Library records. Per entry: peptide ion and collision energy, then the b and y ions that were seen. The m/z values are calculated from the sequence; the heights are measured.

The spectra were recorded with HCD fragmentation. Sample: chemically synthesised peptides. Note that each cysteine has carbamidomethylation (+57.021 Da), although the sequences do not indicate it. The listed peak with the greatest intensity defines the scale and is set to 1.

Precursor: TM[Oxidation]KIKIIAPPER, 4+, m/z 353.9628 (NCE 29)
(175.119 0.33) = y1
(201.111 0.01) = y3++
(249.090 0.06) = b2
(249.637 0.14) = y4++
(304.162 0.15) = y2
(366.228 0.03) = b6++
(377.185 0.03) = b3
(401.214 1.00) = y3
(422.770 0.08) = b7++
(458.288 0.19) = b8++
(490.269 0.03) = b4
(498.267 0.13) = y4
(618.364 0.01) = b5
(731.448 0.03) = b6

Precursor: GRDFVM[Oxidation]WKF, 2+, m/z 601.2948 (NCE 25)
(166.086 0.15) = y1
(214.130 0.03) = b2
(294.181 0.24) = y2
(329.157 0.05) = b3
(361.668 0.05) = b6++
(454.708 0.06) = b7++
(476.225 0.03) = b4
(480.261 0.10) = y3
(518.755 0.21) = b8++
(575.294 0.24) = b5
(627.296 0.07) = y4
(722.329 0.73) = b6
(873.433 0.03) = y6
(908.408 1.00) = b7
(988.460 0.02) = y7
(1036.503 0.06) = b8

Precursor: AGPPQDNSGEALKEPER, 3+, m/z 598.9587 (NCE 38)
(129.066 0.07) = b2
(175.119 0.36) = y1
(226.119 0.36) = b3
(323.171 0.10) = b4
(329.680 0.13) = y5++
(386.222 0.05) = y6++
(401.214 1.00) = y3
(421.740 0.07) = y7++
(514.772 0.05) = y9++
(530.257 0.65) = y4
(558.288 0.07) = y10++
(615.310 0.09) = y11++
(658.352 0.71) = y5
(672.823 0.19) = y12++
(736.852 0.18) = y13++
(771.436 0.28) = y6
(785.379 0.53) = y14++
(833.905 0.06) = y15++
(842.473 0.33) = y7
(971.516 0.06) = y8
(1028.537 0.22) = y9
(1115.569 0.13) = y10
(1229.612 0.12) = y11
(1344.639 0.19) = y12